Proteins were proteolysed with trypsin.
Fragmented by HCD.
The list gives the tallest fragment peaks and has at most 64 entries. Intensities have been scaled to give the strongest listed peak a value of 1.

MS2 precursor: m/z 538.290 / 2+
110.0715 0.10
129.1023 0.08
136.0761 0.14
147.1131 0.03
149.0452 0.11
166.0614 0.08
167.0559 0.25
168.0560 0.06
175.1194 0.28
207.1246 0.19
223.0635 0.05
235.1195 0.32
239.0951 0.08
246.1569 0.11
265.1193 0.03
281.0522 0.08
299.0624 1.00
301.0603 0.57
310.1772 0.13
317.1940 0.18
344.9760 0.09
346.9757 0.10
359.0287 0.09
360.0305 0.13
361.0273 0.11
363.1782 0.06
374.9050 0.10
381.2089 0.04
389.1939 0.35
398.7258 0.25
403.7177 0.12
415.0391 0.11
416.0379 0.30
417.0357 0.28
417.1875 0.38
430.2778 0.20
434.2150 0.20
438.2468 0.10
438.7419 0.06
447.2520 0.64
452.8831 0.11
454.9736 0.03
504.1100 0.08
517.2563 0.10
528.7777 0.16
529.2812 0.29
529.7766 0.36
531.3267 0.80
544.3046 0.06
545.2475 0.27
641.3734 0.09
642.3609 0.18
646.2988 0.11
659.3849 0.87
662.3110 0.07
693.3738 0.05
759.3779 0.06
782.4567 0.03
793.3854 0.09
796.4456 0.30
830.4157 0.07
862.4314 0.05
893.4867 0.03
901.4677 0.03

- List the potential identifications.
  (-17.03)-QAPHQTLAAR
Probability: 99%

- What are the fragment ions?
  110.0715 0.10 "H immonium"
129.1023 0.08 "unknown"
136.0761 0.14 "unknown"
147.1131 0.03 "unknown"
149.0452 0.11 "unknown"
166.0614 0.08 "unknown"
167.0559 0.25 "unknown"
168.0560 0.06 "unknown"
175.1194 0.28 "y1"
207.1246 0.19 "int. PH-CO"
223.0635 0.05 "unknown"
235.1195 0.32 "int. PH"
239.0951 0.08 "unknown"
246.1569 0.11 "y2"
265.1193 0.03 "unknown"
281.0522 0.08 "unknown"
299.0624 1.00 "unknown"
301.0603 0.57 "unknown"
310.1772 0.13 "unknown"
317.1940 0.18 "y3"
344.9760 0.09 "unknown"
346.9757 0.10 "unknown"
359.0287 0.09 "unknown"
360.0305 0.13 "unknown"
361.0273 0.11 "unknown"
363.1782 0.06 "int. PHQ"
374.9050 0.10 "unknown"
381.2089 0.04 "unknown"
389.1939 0.35 "a4"
398.7258 0.25 "y7²⁺"
403.7177 0.12 "unknown"
415.0391 0.11 "unknown"
416.0379 0.30 "unknown"
417.0357 0.28 "unknown"
417.1875 0.38 "b4"
430.2778 0.20 "y4"
434.2150 0.20 "int. APHQ"
438.2468 0.10 "y8-H2O²⁺"
438.7419 0.06 "y8-NH3²⁺"
447.2520 0.64 "y8²⁺"
452.8831 0.11 "unknown"
454.9736 0.03 "unknown"
504.1100 0.08 "unknown"
517.2563 0.10 "a5"
528.7777 0.16 "unknown"
529.2812 0.29 "prec-H2O²⁺"
529.7766 0.36 "prec-NH3²⁺"
531.3267 0.80 "y5"
544.3046 0.06 "unknown"
545.2475 0.27 "b5"
641.3734 0.09 "y6-H2O"
642.3609 0.18 "y6-NH3"
646.2988 0.11 "b6"
659.3849 0.87 "y6"
662.3110 0.07 "unknown"
693.3738 0.05 "unknown"
759.3779 0.06 "b7"
782.4567 0.03 "unknown"
793.3854 0.09 "unknown"
796.4456 0.30 "y7"
830.4157 0.07 "b8"
862.4314 0.05 "unknown"
893.4867 0.03 "unknown"
901.4677 0.03 "unknown"

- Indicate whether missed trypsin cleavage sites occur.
  Zero.